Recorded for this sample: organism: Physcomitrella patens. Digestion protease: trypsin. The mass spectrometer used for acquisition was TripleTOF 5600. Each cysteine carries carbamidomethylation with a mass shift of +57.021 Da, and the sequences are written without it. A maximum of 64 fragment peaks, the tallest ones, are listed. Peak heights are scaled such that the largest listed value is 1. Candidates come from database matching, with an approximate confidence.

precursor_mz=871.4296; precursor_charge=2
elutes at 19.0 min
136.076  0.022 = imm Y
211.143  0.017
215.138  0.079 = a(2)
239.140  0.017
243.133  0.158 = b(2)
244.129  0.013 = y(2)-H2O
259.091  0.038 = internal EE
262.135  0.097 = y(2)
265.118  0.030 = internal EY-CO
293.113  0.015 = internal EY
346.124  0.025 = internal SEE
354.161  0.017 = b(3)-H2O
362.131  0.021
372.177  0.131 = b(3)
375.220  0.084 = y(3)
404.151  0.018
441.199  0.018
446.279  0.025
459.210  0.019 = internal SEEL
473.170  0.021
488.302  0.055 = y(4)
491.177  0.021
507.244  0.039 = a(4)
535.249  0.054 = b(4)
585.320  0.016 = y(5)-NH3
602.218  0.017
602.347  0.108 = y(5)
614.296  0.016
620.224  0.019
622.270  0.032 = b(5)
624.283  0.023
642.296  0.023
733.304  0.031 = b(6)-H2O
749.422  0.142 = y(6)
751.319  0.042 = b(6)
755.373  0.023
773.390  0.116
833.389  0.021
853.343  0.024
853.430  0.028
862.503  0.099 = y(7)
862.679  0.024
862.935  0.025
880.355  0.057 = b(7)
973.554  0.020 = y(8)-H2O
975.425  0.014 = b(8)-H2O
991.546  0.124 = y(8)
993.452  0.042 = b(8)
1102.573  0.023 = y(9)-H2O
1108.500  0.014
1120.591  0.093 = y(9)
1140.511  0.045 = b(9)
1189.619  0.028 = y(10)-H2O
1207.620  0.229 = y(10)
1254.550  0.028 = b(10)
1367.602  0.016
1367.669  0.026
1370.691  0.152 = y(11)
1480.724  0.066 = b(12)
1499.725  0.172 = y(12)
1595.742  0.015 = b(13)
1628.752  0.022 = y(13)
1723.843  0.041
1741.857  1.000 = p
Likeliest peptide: IEEYSEELFNLLDK
Confidence: 0.99
Close rivals: none in contention
Mods: none
Error: -0.7 ppm
Intensity explained: 85%
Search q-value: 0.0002
Measured neutral mass: 1740.845 Da